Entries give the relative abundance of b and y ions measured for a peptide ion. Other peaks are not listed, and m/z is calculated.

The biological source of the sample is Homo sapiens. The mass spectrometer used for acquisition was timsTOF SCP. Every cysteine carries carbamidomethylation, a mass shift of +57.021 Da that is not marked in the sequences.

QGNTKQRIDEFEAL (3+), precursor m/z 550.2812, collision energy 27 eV
300.130; 49.0 (b(3)) / 332.182; 74.5 (y(3)) / 401.178; 100.0 (b(4)) /
521.275; 73.5 (b(9)++) / 529.273; 50.0 (b(5)) / 585.797; 94.1 (b(10)++) /
659.331; 37.3 (b(11)++) / 723.852; 60.8 (b(12)++) / 759.371; 98.0 (b(13)++) /
760.889; 43.1 (y(13)++)

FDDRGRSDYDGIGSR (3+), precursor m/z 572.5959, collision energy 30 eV
319.172; 29.1 (y(3)) / 374.180; 33.6 (b(6)++) / 417.696; 32.1 (b(7)++) /
432.257; 50.0 (y(4)) / 475.210; 100.0 (b(8)++) / 485.217; 17.2 (y(9)++) /
489.278; 80.6 (y(5)) / 591.252; 8.2 (b(5)) / 591.779; 53.0 (y(11)++) /
604.305; 41.0 (y(6)) / 614.255; 89.6 (b(10)++) / 642.766; 35.1 (b(11)++) /
699.308; 53.0 (b(12)++) / 727.818; 41.8 (b(13)++) / 747.353; 27.6 (b(6)) /
767.368; 41.0 (y(7)) / 771.334; 25.4 (b(14)++) / 882.395; 46.3 (y(8))

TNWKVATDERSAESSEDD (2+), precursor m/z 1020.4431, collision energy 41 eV
378.114; 31.6 (y(3)) / 402.177; 57.9 (b(3)) / 629.341; 69.7 (b(5)) /
681.221; 23.7 (y(6)) / 916.452; 100.0 (b(8)) / 1411.546; 72.4 (y(13))

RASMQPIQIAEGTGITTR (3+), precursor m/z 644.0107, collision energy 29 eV
276.167; 26.7 (y(2)) / 315.178; 27.8 (b(3)) / 377.214; 66.7 (y(3)) /
392.710; 31.1 (b(7)++) / 446.218; 68.9 (b(4)) / 456.740; 84.4 (b(8)++) /
490.298; 53.3 (y(4)) / 513.282; 70.0 (b(9)++) / 547.320; 54.4 (y(5)) /
574.277; 42.2 (b(5)) / 648.367; 38.9 (y(6)) / 678.878; 100.0 (y(13)++) /
705.389; 90.0 (y(7)) / 784.413; 64.5 (b(7)) / 834.432; 47.8 (y(8)) /
1018.553; 42.2 (y(10))

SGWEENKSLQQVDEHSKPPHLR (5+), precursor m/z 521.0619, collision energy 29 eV
310.187; 65.1 (y(5)++) / 331.140; 31.1 (b(3)) / 374.235; 37.9 (y(6)++) /
425.262; 100.0 (y(3)) / 459.701; 43.2 (b(8)++) / 486.280; 59.1 (y(8)++) /
522.315; 71.2 (y(4)) / 550.802; 57.6 (y(9)++) / 608.315; 77.3 (y(10)++) /
619.367; 56.1 (y(5)) / 657.849; 37.1 (y(11)++) / 721.879; 56.1 (y(12)++) /
747.462; 6.8 (y(6)) / 785.908; 52.3 (y(13)++) / 834.494; 8.3 (y(7)) /
885.966; 56.1 (y(15)++) / 971.553; 65.9 (y(8)) / 1031.479; 37.9 (b(9))

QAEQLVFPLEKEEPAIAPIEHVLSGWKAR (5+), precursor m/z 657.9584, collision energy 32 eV
329.146; 26.2 (b(3)) / 352.696; 35.7 (y(6)++) / 374.251; 10.6 (y(3)) /
457.204; 27.4 (b(4)) / 458.772; 38.5 (y(8)++) / 527.301; 19.0 (y(9)++) /
560.330; 40.8 (y(4)) / 570.288; 52.0 (b(5)) / 591.823; 38.0 (y(10)++) /
617.352; 30.2 (y(5)) / 669.357; 31.8 (b(6)) / 696.891; 100.0 (y(12)++) /
704.384; 68.7 (y(6)) / 732.410; 28.5 (y(13)++) / 771.396; 56.4 (b(13)++) /
788.952; 45.2 (y(14)++) / 816.425; 26.2 (b(7)) / 817.468; 15.1 (y(7)) /
819.922; 22.9 (b(14)++) / 824.470; 11.2 (y(15)++) / 911.983; 22.4 (b(16)++) /
913.478; 11.7 (b(8)) / 916.536; 41.9 (y(8)) / 1053.595; 16.2 (y(9)) /
1182.638; 12.3 (y(10))

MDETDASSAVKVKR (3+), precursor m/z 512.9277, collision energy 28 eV
247.075; 33.1 (b(2)) / 303.214; 33.7 (y(2)) / 376.117; 39.8 (b(3)) /
394.261; 77.7 (y(7)++) / 402.282; 6.6 (y(3)) / 437.777; 70.5 (y(8)++) /
473.296; 76.5 (y(9)++) / 477.165; 6.0 (b(4)) / 530.377; 35.5 (y(4)) /
530.809; 53.0 (y(10)++) / 568.250; 27.1 (b(11)++) / 581.333; 100.0 (y(11)++) /
592.192; 27.7 (b(5)) / 629.446; 70.5 (y(5)) / 645.854; 31.9 (y(12)++) /
700.483; 18.7 (y(6)) / 703.368; 43.4 (y(13)++) / 750.261; 13.3 (b(7)) /
787.515; 39.2 (y(7)) / 874.547; 60.8 (y(8)) / 945.584; 31.9 (y(9)) /
1060.611; 18.7 (y(10))

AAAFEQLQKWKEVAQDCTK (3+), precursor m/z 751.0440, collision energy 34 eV
214.119; 22.2 (b(3)) / 361.187; 35.0 (b(4)) / 408.191; 100.0 (y(3)) /
490.230; 42.7 (b(5)) / 523.218; 34.2 (y(4)) / 539.763; 37.6 (y(9)++) /
618.288; 65.8 (b(6)) / 651.277; 44.4 (y(5)) / 651.354; 51.3 (b(11)++) /
696.851; 89.7 (y(11)++) / 715.875; 85.4 (b(12)++) / 722.314; 66.7 (y(6)) /
731.372; 47.9 (b(7)) / 765.409; 34.2 (b(13)++) / 800.928; 66.7 (b(14)++) /
817.422; 49.6 (y(13)++) / 821.382; 37.6 (y(7)) / 859.431; 46.1 (b(8)) /
864.957; 56.4 (b(15)++) / 881.451; 52.1 (y(14)++) / 945.973; 66.7 (y(15)++) /
950.425; 47.9 (y(8)) / 1019.507; 46.1 (y(16)++) / 1055.025; 44.4 (y(17)++) /
1078.520; 52.1 (y(9)) / 1173.605; 15.4 (b(10))

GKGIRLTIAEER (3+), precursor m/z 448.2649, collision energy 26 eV
252.624; 18.8 (y(4)++) / 304.162; 31.1 (y(2)) / 363.735; 23.0 (b(7)++) /
420.277; 23.5 (b(8)++) / 433.204; 34.2 (y(3)) / 494.283; 22.7 (y(8)++) /
504.241; 34.7 (y(4)) / 512.330; 13.3 (b(5)) / 550.825; 28.7 (y(9)++) /
579.336; 100.0 (y(10)++) / 584.838; 15.1 (b(11)++) / 617.325; 17.2 (y(5)) /
625.414; 5.0 (b(6)) / 718.373; 11.7 (y(6)) / 726.462; 13.6 (b(7)) /
831.457; 20.4 (y(7)) / 839.546; 20.9 (b(8))

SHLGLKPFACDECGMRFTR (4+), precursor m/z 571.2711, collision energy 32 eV
225.098; 36.1 (b(2)) / 276.167; 17.8 (y(2)) / 338.182; 100.0 (b(3)) /
367.221; 38.8 (b(7)++) / 384.203; 41.6 (y(6)++) / 395.204; 65.8 (b(4)) /
423.235; 24.2 (y(3)) / 464.218; 34.3 (y(7)++) / 508.288; 53.4 (b(5)) /
528.739; 56.6 (y(8)++) / 586.253; 49.8 (y(9)++) / 636.383; 30.1 (b(6)) /
666.268; 32.9 (y(10)++) / 701.787; 42.9 (y(11)++) / 767.398; 9.6 (y(6)) /
775.321; 56.2 (y(12)++) / 823.847; 82.2 (y(13)++) / 927.429; 28.3 (y(7)) /
930.421; 29.2 (b(16)++)

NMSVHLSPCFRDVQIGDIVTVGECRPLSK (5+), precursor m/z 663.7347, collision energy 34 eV
234.145; 46.9 (y(2)) / 246.091; 42.3 (b(2)) / 285.129; 86.5 (b(5)++) /
333.123; 39.6 (b(3)) / 341.671; 86.5 (b(6)++) / 444.282; 60.4 (y(4)) /
445.232; 96.4 (y(7)++) / 473.742; 95.5 (y(8)++) / 523.277; 55.9 (y(9)++) /
569.250; 82.0 (b(5)) / 573.800; 66.7 (y(10)++) / 600.383; 30.6 (y(5)) /
623.335; 58.5 (y(11)++) / 665.313; 29.7 (b(11)++) / 682.334; 37.8 (b(6)) /
722.827; 54.9 (b(12)++) / 737.390; 52.2 (y(13)++) / 760.413; 44.1 (y(6)) /
765.901; 77.5 (y(14)++) / 769.366; 22.5 (b(7)) / 772.361; 53.2 (b(13)++) /
822.443; 53.2 (y(15)++) / 836.390; 51.4 (b(14)++) / 886.472; 28.8 (y(16)++) /
889.456; 8.1 (y(7)) / 892.932; 28.8 (b(15)++) / 946.477; 100.0 (y(8)) /
978.956; 16.2 (b(17)++) / 1045.546; 36.9 (y(9)) / 1146.594; 18.9 (y(10))